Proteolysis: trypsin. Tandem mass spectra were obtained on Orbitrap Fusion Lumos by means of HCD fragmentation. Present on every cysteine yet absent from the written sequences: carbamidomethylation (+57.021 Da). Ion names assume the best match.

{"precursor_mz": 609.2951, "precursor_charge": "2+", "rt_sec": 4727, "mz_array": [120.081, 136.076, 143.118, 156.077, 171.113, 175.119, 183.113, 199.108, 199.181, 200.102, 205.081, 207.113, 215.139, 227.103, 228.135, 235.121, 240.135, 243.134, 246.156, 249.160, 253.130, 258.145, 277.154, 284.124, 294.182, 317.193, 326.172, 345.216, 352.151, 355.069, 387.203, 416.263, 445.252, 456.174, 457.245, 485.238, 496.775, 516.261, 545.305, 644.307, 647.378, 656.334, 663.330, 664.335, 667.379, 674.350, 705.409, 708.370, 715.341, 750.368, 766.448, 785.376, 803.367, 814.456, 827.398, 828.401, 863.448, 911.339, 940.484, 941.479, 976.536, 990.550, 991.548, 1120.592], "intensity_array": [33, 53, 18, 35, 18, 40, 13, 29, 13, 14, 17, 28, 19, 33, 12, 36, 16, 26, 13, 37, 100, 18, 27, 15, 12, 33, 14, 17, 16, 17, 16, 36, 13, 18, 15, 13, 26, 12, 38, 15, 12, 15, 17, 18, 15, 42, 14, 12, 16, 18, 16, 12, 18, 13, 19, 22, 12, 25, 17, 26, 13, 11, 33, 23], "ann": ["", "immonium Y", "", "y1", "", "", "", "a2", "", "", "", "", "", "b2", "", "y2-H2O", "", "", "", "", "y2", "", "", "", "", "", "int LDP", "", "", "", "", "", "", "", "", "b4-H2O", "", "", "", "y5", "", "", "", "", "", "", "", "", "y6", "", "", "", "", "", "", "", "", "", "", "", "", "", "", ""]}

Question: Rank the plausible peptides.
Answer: EPIYAYLDPH - high

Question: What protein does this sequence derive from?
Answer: UbiE/COQ5 methyltransferase (Moth_1176, Q2RJ99), residues 30 to 39; it is shared, with other genes numbering 1.

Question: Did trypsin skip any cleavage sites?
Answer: No missed sites.